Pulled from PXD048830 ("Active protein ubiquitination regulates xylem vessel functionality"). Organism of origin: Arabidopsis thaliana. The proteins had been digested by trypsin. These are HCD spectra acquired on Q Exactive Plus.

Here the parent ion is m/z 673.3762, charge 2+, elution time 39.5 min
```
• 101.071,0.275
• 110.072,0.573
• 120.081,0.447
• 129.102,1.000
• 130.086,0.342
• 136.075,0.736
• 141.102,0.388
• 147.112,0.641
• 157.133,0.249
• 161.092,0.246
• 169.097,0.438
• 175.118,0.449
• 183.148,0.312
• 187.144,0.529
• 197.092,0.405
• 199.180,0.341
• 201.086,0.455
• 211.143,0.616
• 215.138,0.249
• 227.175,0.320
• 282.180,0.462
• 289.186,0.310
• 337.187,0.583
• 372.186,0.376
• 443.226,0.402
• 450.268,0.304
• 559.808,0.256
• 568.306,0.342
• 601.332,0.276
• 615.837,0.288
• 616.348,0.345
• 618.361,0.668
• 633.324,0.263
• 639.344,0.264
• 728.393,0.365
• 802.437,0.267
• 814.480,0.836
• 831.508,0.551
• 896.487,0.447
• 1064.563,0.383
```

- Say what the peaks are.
    161.09 y2
  183.15 a2
  211.14 b2
  282.18 b3
  337.19 int PAPA
  443.23 int K[GG]EA
  450.27 b5
  568.31 y11^2
  618.36 b7
  639.34 int PVK[GG]EA
  728.39 y6
  814.48 b9
  896.49 y8
  1064.56 y10

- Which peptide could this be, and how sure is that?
  IPAPAPAPVK[GG]EAA (confidence 0.99)

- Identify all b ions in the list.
  b2, b3, b5, b7 and b9.

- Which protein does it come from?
  Transmembrane protein (Q8LBV0), residues 168 to 180; number of other genes with the same peptide: 1.